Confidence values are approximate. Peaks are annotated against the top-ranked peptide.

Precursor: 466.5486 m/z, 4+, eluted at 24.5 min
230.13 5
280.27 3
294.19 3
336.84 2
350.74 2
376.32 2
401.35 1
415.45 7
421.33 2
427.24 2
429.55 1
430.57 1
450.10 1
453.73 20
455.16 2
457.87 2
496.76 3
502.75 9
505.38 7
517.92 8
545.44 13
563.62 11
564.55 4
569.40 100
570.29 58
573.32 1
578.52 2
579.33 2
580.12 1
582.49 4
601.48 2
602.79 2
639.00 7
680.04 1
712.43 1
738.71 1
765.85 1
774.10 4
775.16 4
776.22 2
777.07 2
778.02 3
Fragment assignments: 376.32 -> y1, 505.38 -> y2, 517.92 -> y5 2+, 582.49 -> y6 2+, 639.00 -> y7 2+, 294.19 -> b1 2+, 453.73 -> b6 3+
Rank 1: (tmt)-K(tmt)IEGK(tmt)DEK(tmt)
Assignment confidence: very high, 98%
Mods: a TMT 6/10/11-plex tag on the N-terminus, a TMT 6/10/11-plex tag on K1, a TMT 6/10/11-plex tag on K5 and a TMT 6/10/11-plex tag on K8 | Bond coverage: 5 of 7 | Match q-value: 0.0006 | From protein: SAFB-like transcription modulator (SLTM, Q9NWH9) | Position in protein: 520-527 | Observed mass: 1862.165 Da

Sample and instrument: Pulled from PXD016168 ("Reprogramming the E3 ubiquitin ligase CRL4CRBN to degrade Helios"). The sample originates from Homo sapiens. The sample: run type: fraction series; strain: Jurkat; material: cells; health: T-cell acute lymphoblastic leukemia cell line; time: 4 hours; tmt channels: vehicle (DMSO) x3, ALV1 1 µM, ALV2 1 µM; fraction: 15. Protease for the digest: trypsin. Spectra were acquired by CID fragmentation; the instrument was Orbitrap Fusion Lumos. Fragment masses are of low resolution, good to about 0.5 m/z.